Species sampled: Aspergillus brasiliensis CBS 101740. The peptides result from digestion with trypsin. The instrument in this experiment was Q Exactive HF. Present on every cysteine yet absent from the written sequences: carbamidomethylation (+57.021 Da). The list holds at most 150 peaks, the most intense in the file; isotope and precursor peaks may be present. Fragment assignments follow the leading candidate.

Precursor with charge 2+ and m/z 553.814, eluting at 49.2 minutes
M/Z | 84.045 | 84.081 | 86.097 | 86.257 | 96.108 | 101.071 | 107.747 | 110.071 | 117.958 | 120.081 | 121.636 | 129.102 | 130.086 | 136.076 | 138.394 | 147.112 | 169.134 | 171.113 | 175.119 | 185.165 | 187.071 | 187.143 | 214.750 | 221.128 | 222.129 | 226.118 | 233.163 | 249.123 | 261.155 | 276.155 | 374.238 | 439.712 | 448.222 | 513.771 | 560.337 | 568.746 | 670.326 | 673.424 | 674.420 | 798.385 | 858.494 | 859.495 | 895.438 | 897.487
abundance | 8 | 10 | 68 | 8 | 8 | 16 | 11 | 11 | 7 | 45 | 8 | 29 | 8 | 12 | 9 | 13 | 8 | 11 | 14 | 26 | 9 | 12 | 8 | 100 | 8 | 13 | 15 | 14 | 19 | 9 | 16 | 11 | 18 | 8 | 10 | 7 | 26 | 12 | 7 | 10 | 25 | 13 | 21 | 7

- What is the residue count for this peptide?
  The peptide is 11 residues long.

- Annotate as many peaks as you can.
  84.045: Imm-Q-17 | 84.081: Imm-K-17 | 86.097: Imm-L/I | 101.071: Imm-Q | 120.081: Imm-F | 129.102: y1-18 | 130.086: y1-17 | 147.112: y1 | 171.113: internal IG | 221.128: a2 | 222.129: a2 isotope | 249.123: b2 | 261.155: y3 | 374.238: y4 | 560.337: y6 | 673.424: y7 | 858.494: y9 | 859.495: y9 isotope

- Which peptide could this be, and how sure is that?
  1) TFGQLSVIGGK: 99%

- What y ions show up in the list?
  y1, y3, y4, y6, y7 and y9.

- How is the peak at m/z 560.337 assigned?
  The m/z 560.337 peak is y6, meaning the last 6 residues (SVIGGK), charge 1+.